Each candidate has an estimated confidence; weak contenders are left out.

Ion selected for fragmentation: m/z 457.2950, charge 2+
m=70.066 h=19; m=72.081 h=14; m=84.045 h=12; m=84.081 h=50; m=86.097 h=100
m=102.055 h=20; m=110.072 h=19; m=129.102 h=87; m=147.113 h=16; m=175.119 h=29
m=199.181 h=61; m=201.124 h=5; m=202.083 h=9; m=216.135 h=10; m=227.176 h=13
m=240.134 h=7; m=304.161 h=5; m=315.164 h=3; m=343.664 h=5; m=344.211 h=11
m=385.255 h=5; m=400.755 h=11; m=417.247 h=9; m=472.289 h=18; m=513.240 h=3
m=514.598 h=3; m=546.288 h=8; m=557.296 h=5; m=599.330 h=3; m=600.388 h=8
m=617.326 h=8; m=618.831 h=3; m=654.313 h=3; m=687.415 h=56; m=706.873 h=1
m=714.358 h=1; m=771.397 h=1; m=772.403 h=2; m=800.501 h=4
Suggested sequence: IISKSPLR
Probability correct: 99%
Calculated monoisotopic mass: 912.5757 Da
Precursor error: -0.2 ppm
Bond coverage: 6 of 7
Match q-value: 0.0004
From protein: Telomere-associated protein RIF1 (Rif1, Q6PR54)
Neutral mass: 912.575 Da
Residues the ladder does not order: P6-L7
Peaks accounted for: 70.066 P immonium, 84.081 K-NH3 immonium, 86.097 L/I immonium, 175.119 y1, 199.181 a2, 201.124 int IS, 216.135 int SK, 227.176 b2, 344.211 y6^2, 385.255 y3, 400.755 y7^2, 472.289 y4, 600.388 y5, 687.415 y6, 800.501 y7

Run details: The sample comes from Mus musculus. Digest: trypsin. Fragmentation was carried out by HCD, with Q Exactive HF-X as the instrument.